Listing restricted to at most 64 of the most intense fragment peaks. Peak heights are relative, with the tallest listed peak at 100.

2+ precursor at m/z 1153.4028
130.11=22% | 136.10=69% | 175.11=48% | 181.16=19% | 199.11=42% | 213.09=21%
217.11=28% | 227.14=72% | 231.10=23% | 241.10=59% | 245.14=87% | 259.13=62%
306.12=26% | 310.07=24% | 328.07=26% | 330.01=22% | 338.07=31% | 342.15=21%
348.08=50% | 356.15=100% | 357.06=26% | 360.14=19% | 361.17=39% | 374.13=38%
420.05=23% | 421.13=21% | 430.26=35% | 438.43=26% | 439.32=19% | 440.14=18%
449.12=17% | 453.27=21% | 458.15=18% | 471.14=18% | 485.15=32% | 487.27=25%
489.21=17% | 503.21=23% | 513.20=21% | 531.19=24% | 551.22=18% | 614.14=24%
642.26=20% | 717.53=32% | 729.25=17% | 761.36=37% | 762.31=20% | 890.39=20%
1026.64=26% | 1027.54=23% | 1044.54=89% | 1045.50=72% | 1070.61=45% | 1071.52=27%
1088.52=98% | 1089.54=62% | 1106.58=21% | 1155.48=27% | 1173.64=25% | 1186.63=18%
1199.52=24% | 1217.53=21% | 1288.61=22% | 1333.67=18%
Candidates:
1. EDEEEDEDEPTETETS(ph)GER: 0.60
2. EDEEEDEDEPTETET(ph)SGER: 0.35
3. EDEEEDEDEPTET(ph)ETSGER: 0.05
Protein's organism: Mus musculus | Observed mass: 2304.791 Da
Fragment matches, taking the likeliest candidate: y1 (175.11); a2 (217.11); b2-H2O (227.14); b2 (245.14); b3-H2O (356.15); b3-H2O+i (357.06); y3 (361.17); b3 (374.13); y4-H3PO4 (430.26); b4-H2O (485.15); b4 (503.21); y5-H3PO4 (531.19); b5-H2O (614.14); b6-H2O (729.25); y7-H3PO4 (761.36); y7-H3PO4+i (762.31); y8-H3PO4 (890.39); y10-H3PO4 (1088.52); y11-H3PO4 (1217.53)

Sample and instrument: This one is from Mus musculus. Run on Orbitrap Fusion Lumos. Fragment tolerance: 0.5 m/z.